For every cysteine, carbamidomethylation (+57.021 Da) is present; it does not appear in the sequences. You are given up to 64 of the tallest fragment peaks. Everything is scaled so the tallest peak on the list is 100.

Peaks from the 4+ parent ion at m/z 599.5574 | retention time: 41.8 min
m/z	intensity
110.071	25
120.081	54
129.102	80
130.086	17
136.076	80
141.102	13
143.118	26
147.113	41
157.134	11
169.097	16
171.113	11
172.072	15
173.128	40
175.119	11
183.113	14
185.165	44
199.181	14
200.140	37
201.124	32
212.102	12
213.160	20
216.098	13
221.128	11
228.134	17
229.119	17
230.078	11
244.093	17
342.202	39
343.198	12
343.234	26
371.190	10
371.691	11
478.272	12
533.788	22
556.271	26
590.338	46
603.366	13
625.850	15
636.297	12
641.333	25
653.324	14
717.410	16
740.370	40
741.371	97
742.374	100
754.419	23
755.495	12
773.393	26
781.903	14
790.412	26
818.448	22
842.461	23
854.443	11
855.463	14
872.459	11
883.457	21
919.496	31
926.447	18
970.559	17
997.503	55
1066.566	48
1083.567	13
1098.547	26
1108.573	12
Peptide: IVNDNPYGNGTAIFTTNGATARK
Probability correct: 0.99
Lower-ranked matches: -
Chemical formula: C103H163N31O35
Calculated monoisotopic mass: 2394.1928 Da
Intensity explained: 39%
Bond coverage: 12 of 22
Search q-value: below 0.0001
Source protein: Methylmalonate-semialdehyde/malonate-semialdehyde dehydrogenase [acylating], mitochondrial (Aldh6a1, Q9EQ20)
Order taken from the database: I1-V2, N3-N5, G8-T11, G18-R22
Peaks accounted for:
immonium F	120.081
y1-H2O	129.102
y1-NH3	130.086
immonium Y	136.076
y1	147.113
a2	185.165
b2	213.160
internal GTAI	343.198
y10²⁺	533.788
b5	556.271
y11²⁺	590.338
y6	603.366
y12²⁺	625.850
b6-NH3	636.297
b6	653.324
y7	717.410
y16-NH3²⁺	781.903
y16²⁺	790.412
y8	818.448
y9	919.496
y10	1066.566

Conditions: Species listed for the study: Homo sapiens and Mus musculus. Experimental condition: strain: C57BL/6; material: cerebellum; genotype: wild type; extract: whole tissue lysate (8 M urea); method: Orbitrap Exploris 480. The digestion used trypsin. For these spectra the fragmentation method was HCD.